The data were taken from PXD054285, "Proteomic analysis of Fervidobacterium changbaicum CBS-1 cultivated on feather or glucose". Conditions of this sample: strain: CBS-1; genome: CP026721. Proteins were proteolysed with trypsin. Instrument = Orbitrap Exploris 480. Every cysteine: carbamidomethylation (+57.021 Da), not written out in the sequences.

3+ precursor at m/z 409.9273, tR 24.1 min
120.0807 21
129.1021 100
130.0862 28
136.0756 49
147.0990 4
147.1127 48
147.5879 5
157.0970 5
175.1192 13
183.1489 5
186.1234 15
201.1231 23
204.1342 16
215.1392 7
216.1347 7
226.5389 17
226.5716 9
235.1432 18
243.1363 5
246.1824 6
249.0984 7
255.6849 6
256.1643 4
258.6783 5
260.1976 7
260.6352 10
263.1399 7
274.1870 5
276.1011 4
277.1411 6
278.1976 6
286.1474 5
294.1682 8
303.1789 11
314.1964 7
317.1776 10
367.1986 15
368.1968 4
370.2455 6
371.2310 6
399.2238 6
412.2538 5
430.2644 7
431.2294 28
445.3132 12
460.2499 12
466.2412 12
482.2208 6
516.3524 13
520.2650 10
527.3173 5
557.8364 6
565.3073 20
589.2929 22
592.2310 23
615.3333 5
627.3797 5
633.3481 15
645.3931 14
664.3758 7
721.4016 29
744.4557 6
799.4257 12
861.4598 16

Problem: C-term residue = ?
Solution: The residue is lysine (K).

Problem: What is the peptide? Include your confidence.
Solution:
1. IKELVEAGKIK | 99%

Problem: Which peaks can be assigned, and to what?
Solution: 129.10 y(1)-H2O; 130.09 y(1)-NH3; 147.11 y(1); 258.68 y(5)^2; 260.20 y(2); 314.20 y(6)-H2O^2; 371.23 b(3); 445.31 y(4); 516.35 y(5); 557.84 y(10)^2; 627.38 y(6)-H2O; 645.39 y(6); 744.46 y(7)

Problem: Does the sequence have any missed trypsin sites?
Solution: Cleavage was missed after K2 and K9, for a total of 2.

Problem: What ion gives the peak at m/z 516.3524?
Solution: The ion at m/z 516.3524 is y(5), corresponding to the last 5 residues (AGKIK), charge 1+.

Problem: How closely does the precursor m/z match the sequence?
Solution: Theory gives m/z 409.9272; the error is then +0.2 ppm.

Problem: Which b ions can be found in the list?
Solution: b3.